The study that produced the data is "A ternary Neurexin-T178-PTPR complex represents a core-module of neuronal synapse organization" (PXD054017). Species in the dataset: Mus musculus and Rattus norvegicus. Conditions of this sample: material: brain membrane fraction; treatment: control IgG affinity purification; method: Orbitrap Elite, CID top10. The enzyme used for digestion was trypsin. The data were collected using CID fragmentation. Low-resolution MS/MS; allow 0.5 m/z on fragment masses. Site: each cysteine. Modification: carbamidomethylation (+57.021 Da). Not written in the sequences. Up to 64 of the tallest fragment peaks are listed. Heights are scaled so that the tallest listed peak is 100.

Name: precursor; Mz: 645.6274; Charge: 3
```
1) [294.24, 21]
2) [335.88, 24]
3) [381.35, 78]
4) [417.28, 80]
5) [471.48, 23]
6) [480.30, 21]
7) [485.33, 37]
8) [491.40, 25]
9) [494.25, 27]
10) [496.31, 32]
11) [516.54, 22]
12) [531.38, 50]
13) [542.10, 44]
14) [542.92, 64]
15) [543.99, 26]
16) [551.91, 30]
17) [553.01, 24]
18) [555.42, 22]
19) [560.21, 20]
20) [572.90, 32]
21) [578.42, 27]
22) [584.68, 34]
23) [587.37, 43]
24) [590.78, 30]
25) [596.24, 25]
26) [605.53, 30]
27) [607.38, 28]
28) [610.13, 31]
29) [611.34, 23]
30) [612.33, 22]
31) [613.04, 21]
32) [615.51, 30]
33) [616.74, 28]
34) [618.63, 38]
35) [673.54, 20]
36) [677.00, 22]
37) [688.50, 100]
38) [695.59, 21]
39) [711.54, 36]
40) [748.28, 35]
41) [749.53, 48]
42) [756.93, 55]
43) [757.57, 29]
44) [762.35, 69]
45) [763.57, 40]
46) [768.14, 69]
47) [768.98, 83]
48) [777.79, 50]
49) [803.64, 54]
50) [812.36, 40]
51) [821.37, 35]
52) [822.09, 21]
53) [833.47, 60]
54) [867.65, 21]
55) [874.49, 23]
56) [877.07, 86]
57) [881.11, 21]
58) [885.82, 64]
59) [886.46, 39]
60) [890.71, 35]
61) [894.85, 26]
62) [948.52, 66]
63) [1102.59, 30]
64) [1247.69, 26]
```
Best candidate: [Formyl]-HQEHKGEIDAHEDSFK
Chance of being right: 85%
Alternative assignments: none
PTMs: formylation on the N-terminus | Elemental formula: C82H119N25O30 | Theoretical neutral mass: 1933.8555 Da | Share of listed intensity explained: 42% | Cleavages seen: 12 of 15 | Measured neutral mass: 1933.860 Da
Fragment ions: 294.24 (y2 or b2), 381.35 (y3), 494.25 (b8++), 496.31 (y4), 531.38 (y9++), 551.91 (b9++), 560.21 (b4), 578.42 (b10-H2O++), 587.37 (b10++), 590.78 (y15+++), 596.24 (y10++), 607.38 (y5-H2O), 688.50 (y12++ or b5), 756.93 (y13++), 762.35 (y6), 777.79 (b13++), 821.37 (b14++ or y14++), 833.47 (y7), 874.49 (b7), 885.82 (y15++), 894.85 (b15++), 948.52 (y8), 1102.59 (b9), 1247.69 (y11)